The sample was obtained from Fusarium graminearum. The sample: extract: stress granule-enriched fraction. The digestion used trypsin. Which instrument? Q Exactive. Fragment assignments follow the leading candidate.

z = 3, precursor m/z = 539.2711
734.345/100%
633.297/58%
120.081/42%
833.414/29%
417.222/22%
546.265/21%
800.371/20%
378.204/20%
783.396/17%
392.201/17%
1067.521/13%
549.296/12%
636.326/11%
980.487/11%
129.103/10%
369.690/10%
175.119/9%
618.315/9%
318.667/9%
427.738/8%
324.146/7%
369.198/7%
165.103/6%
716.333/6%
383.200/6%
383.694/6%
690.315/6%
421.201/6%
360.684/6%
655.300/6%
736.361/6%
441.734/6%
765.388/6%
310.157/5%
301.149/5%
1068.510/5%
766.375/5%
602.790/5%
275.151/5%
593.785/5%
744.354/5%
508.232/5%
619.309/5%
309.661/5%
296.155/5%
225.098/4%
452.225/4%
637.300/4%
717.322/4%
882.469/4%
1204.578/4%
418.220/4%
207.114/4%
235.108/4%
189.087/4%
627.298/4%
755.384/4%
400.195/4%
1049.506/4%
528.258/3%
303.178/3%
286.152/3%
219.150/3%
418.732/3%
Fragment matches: y1 +R at 175.119, y2 +Q at 303.178, y3 +N at 417.222, y4 +E at 546.265, y5 +S at 633.297, y6 +T at 734.345, y7 +V at 833.414, y8 +F at 980.487, y9 +S at 1067.521, y10 +H at 1204.578, y10++ at 602.790, y12++ +PW at 744.354, b4 at 549.296, b4++ at 275.151, b5 +S at 636.326, b5++ at 318.667, b6 +F at 783.396, b6++ at 392.201, b7 +V at 882.469, b7++ at 441.734, y2-NH3 at 286.152, y3-NH3 at 400.195, y4-H2O at 528.258, y6-H2O at 716.333, y6-NH3 at 717.322, y9-H2O at 1049.506, y10-H2O++ at 593.785, b5-H2O at 618.315, b5-H2O++ at 309.661, b5-NH3++ at 310.157, b6-H2O at 765.388, b6-NH3 at 766.375, b6-H2O++ at 383.200, internal TS at 189.087, internal SF-CO at 207.114, internal HS at 225.098, internal SF at 235.108, internal WH at 324.146, internal PWH at 421.201, internal PWHS at 508.232, internal PWHSF at 655.300, imm. F at 120.081
Best match: KPWHSFVTSENQR
How sure: almost certain
Alternative assignments: -
Mods: none | Calculated mass: 1614.7903 Da | Precursor error: +0.7 ppm | Bond coverage: 11 of 12 | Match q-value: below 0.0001 | Measured neutral mass: 1614.791 Da | Stretches of unproven order: P2-W3